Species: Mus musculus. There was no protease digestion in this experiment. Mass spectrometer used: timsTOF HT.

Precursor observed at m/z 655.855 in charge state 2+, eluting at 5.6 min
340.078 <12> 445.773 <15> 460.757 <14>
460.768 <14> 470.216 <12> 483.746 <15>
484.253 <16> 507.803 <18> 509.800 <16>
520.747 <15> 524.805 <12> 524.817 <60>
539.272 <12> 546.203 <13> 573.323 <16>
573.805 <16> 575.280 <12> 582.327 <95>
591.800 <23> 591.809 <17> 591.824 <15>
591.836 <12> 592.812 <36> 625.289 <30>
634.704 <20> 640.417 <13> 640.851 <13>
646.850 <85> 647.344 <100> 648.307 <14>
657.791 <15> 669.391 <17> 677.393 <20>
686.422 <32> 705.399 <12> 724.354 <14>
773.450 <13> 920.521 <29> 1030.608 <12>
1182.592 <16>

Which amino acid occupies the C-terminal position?
Glutamate, i.e. E.

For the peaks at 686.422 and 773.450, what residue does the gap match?
The gap equals 87.028 and corresponds to serine (S), which has a residue mass of 87.032.

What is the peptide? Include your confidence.
KSKDKVSFKDE - 0.99

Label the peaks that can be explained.
precursor-NH3++ = 647.344 | b10++ = 582.327 | precursor-H2O++ = 646.850 | b9++ = 524.817 | b6 = 686.422 | y5 = 625.289 | b8 = 920.521 | y10++ = 591.800 | b6-NH3 = 669.391 | b10-NH3++ = 573.805 | y10 = 1182.592 | b10-H2O++ = 573.323 | b8++ = 460.768 | y6 = 724.354 | b7 = 773.450 | b9-H2O = 1030.608

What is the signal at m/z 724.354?
m/z 724.354 is y6: the last 6 residues (VSFKDE), charge 1+.

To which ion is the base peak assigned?
Ion precursor-NH3++ is the peak at m/z 647.344: the whole peptide after loss of ammonia.

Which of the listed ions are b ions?
b6, b7, b8, b9 and b10.

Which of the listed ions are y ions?
y5, y6 and y10.